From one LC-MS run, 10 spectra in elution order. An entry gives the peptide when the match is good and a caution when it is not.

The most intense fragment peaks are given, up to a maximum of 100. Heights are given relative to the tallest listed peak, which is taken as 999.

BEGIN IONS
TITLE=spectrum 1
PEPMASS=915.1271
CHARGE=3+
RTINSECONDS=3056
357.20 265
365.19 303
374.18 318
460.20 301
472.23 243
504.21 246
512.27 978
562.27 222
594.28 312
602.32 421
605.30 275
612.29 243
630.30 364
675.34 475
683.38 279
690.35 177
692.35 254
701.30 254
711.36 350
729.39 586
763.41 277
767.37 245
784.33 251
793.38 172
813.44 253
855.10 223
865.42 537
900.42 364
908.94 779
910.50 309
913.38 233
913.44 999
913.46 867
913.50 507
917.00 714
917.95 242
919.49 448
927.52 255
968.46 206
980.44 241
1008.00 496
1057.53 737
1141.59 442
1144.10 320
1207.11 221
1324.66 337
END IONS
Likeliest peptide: AGTTEGLVVVSGTSDQAHFAQSLLHAF, 0.90
Modified residues: none
Elemental formula: C121H187N33O40
Intensity explained: 32%
Fragment ions: y3 374.18, b5 460.20, b7-H2O 612.29, b7 630.30, b8-H2O 711.36, b8 729.39, y16++ 865.42, y17-NH3++ 900.42, y17++ 908.94, b10 927.52, y19++ 1008.00, y20++ 1057.53, y23++ 1207.11

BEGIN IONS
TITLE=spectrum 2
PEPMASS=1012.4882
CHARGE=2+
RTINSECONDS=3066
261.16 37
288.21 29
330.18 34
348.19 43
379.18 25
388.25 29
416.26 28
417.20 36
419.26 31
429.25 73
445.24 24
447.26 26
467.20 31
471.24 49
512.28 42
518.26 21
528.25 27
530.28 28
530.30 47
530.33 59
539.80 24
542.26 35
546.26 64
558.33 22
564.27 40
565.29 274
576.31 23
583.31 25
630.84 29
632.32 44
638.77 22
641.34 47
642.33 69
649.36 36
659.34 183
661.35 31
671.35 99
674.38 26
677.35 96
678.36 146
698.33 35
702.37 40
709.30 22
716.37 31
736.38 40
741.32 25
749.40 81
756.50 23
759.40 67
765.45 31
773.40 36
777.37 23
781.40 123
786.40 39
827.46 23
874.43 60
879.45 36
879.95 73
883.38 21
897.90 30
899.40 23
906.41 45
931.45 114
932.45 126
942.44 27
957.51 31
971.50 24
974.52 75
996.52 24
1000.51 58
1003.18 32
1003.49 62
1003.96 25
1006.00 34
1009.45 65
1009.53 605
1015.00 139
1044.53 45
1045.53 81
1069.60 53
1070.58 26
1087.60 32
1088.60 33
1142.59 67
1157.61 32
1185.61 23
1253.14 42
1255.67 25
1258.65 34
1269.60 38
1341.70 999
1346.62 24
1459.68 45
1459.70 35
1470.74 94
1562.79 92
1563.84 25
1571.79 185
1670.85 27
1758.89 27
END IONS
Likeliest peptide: VIEEC[Trioxidation]FIQHGAAIGFWR, 0.40; or anything else, 0.60
Fragment ions: b4 471.24, y4 565.29, y5-NH3 661.35, y5 678.36, y6 749.40, y13++ 777.37, y15-NH3++ 897.90, y15++ 906.41, precursor-H2O++ 1003.49, precursor-NH3++ 1003.96, y10 1142.59, y11 1255.67, b12 1346.62, b13 1459.68

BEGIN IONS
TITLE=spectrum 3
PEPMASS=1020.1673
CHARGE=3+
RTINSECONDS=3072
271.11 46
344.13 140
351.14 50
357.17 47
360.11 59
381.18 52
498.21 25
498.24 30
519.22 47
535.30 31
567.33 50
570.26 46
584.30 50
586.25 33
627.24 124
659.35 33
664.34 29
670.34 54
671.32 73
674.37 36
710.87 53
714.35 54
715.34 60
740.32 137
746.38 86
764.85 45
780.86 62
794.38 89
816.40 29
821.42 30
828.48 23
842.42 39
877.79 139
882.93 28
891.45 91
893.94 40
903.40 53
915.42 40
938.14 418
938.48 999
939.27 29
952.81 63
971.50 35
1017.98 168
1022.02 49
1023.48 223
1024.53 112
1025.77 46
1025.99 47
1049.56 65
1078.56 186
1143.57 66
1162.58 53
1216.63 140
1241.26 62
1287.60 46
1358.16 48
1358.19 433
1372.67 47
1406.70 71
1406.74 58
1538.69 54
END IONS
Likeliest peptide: DMPPGELYSQSAIYIAAAHSLKPSYSVY, 0.90
Modified residues: none
Elemental formula: C140H208N32O43S
Intensity explained: 51%
Fragment ions: b3 344.13, PPGE internal 381.18, b5 498.21, b6 627.24, y6 715.34, b7 740.32, b8 903.40, y26+++ 938.14, y26+++ isotope 938.48, y20++ 1078.56, y10-H2O 1162.58, y22++ 1216.63, y25++ 1358.19, y26++ 1406.70

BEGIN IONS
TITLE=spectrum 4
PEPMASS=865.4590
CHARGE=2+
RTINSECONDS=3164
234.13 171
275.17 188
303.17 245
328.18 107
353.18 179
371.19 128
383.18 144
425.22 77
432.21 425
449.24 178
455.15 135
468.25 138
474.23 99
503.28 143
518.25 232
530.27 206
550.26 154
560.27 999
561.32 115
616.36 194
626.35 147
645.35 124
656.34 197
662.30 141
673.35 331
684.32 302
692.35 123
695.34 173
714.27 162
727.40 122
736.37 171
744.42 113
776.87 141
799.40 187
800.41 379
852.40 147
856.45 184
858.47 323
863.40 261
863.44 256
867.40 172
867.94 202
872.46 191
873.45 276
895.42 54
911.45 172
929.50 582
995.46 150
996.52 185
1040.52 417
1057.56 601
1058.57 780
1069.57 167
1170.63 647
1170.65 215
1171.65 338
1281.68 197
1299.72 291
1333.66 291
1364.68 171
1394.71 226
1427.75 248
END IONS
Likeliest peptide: [Acetyl]-LFEQIQANQLENLK, 0.90
Modified residues: acetylation on the N-terminus
Elemental formula: C77H124N20O25
Intensity explained: 47%
Fragment ions: a2 275.17, b2 303.17, EQI-H2O internal 353.18, EQI internal 371.19, b3 432.21, y4 503.28, b4 560.27, y5 616.36, a5 645.35, b5 673.35, y6-NH3 727.40, y6 744.42, precursor-H2O++ 856.45, y7 858.47, b7 872.46, y8 929.50, y9-NH3 1040.52, y9 1057.56, y9 isotope 1058.57, y10 1170.65, y11-NH3 1281.68, y12 1427.75

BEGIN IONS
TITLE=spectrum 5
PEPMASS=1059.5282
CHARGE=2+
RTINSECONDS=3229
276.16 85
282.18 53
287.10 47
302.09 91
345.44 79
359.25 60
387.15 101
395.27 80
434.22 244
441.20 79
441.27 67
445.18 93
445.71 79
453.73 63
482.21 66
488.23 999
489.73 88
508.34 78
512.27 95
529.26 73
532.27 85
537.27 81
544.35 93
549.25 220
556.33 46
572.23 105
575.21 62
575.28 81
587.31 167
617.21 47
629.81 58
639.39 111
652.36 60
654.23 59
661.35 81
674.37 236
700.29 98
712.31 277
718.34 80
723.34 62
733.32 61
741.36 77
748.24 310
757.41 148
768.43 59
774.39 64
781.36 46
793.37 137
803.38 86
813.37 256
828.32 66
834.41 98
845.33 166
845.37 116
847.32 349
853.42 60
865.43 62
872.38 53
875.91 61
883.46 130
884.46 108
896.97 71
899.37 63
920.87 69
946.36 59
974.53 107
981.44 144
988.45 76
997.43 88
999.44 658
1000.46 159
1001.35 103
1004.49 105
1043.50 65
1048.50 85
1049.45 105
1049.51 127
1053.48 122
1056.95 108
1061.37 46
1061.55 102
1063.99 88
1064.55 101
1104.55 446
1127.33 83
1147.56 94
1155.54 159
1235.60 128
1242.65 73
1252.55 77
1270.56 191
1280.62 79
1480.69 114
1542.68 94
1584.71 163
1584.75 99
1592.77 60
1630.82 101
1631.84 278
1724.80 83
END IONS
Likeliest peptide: PAILMLEDMPSYGLVPDEK, 0.99
Modified residues: none
Elemental formula: C95H152N20O30S2
Intensity explained: 22%
Fragment ions: y2 276.16, b3 282.18, b4 395.27, y4 488.23, y5 587.31, b6 639.39, y7 757.41, b7 768.43, b8-H2O 865.43, b8 883.46, y10 1104.55, y11 1235.60, y14 1592.77, b15 1630.82

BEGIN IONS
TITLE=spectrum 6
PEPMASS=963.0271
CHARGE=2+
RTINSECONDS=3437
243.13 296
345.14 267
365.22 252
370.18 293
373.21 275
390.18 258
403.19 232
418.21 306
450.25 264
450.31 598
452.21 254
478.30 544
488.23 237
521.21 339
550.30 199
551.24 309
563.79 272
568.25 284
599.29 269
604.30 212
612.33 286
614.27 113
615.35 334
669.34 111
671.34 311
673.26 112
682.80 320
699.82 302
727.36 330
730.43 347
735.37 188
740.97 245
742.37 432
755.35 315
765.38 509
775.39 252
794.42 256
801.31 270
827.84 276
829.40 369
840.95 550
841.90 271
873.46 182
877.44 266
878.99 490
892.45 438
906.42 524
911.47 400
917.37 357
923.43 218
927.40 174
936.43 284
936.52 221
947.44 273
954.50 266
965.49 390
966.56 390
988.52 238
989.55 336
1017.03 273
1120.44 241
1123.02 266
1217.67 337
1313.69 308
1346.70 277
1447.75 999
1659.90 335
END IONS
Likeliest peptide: PAPVITEEVTASLEDLIK, 0.80; or anything else, 0.20
Fragment ions: b4 365.22, TASL internal 373.21, b5 478.30, PVITEE internal 669.34, y6 730.43, y16++ 878.99, b9 936.52, precursor-NH3++ 954.50, y9 989.55, y11 1217.67, y12 1346.70, y13 1447.75, y15 1659.90

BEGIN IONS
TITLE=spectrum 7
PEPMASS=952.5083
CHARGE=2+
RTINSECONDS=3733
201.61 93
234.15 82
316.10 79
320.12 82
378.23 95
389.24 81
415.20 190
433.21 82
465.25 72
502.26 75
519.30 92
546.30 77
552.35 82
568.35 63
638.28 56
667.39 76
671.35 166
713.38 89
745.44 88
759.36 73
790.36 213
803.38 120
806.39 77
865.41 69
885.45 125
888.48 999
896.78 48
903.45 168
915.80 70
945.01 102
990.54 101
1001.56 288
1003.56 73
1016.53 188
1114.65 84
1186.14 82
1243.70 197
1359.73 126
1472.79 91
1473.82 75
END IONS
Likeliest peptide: SMTILDELLPISIEMAK, 0.90
Modified residues: none
Elemental formula: C84H146N18O27S2
Intensity explained: 56%
Fragment ions: b3 320.12, b4-H2O 415.20, b4 433.21, b5 546.30, y12-NH3++ 671.35, b7 790.36, b8-H2O 885.45, y8 888.48, b8 903.45, y9 1001.56, b9 1016.53, y10 1114.65, y11 1243.70

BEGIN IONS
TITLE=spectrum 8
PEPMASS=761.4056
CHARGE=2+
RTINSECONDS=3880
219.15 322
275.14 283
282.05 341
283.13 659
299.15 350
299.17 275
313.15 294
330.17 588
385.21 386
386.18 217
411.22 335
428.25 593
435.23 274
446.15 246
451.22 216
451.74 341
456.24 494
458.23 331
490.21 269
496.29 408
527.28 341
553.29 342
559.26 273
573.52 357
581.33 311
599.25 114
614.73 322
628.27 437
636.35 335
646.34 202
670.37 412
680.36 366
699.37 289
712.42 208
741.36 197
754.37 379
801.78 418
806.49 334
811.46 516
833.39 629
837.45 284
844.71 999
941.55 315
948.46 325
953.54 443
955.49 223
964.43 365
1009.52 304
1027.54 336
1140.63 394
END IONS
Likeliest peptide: GLEGVELLDTLVTY, 0.80; or anything else, 0.20
Fragment ions: y2 283.13, a5 428.25, b5 456.24, b7-H2O 680.36, b8 811.46, b10-H2O 1009.52, b10 1027.54, b11 1140.63

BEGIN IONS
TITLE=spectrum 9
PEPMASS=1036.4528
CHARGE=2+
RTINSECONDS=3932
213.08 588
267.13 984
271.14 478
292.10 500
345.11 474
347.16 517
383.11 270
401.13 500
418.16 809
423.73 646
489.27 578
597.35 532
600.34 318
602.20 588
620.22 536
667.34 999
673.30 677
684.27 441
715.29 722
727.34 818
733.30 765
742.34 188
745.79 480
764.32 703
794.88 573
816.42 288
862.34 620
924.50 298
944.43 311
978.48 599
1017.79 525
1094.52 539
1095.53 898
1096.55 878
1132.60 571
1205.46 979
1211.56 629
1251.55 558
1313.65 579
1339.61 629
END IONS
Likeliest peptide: DTDSNSIEDPMSITGLETF, 0.90
Modified residues: none
Elemental formula: C86H134N20O37S
Intensity explained: 35%
Fragment ions: y2 267.13, b4-H2O 401.13, b6-H2O 602.20, b6 620.22, y6 667.34, b7-H2O 715.29, b7 733.30, b8 862.34, y10 1095.53, b11 1205.46, y12 1339.61

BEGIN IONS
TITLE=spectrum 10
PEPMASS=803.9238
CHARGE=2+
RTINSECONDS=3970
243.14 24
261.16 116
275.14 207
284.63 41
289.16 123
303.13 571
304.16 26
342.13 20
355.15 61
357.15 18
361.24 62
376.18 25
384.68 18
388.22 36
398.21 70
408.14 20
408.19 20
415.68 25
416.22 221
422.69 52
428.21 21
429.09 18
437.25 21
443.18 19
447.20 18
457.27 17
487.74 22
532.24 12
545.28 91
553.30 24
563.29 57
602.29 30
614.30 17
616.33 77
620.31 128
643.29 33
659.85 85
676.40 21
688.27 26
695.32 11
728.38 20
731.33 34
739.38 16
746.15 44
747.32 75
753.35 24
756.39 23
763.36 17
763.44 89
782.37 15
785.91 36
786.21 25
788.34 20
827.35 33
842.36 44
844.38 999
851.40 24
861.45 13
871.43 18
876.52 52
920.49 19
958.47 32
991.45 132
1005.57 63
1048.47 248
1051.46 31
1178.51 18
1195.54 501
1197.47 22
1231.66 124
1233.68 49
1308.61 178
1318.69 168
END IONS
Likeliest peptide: [Acetyl]-VFSPEEISAMILTK, 0.80; or anything else, 0.20
Fragment ions: a2 261.16, b2 289.16, y3 361.24, b3 376.18, y11++ 616.33, y12++ 659.85, y6 676.40, b6 731.33, y7 763.44, y8 876.52, y9 1005.57, y11 1231.66, y12 1318.69

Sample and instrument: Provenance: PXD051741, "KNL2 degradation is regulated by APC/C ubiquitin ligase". Biological source: Arabidopsis thaliana. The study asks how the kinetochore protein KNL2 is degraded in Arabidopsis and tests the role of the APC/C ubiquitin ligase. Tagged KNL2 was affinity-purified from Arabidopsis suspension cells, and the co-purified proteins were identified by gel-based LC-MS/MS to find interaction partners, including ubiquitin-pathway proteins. The sample: extract: IgG bead affinity purification, in-gel tryptic digest. The protein sample was treated with trypsin for digestion. Source instrument: maXis.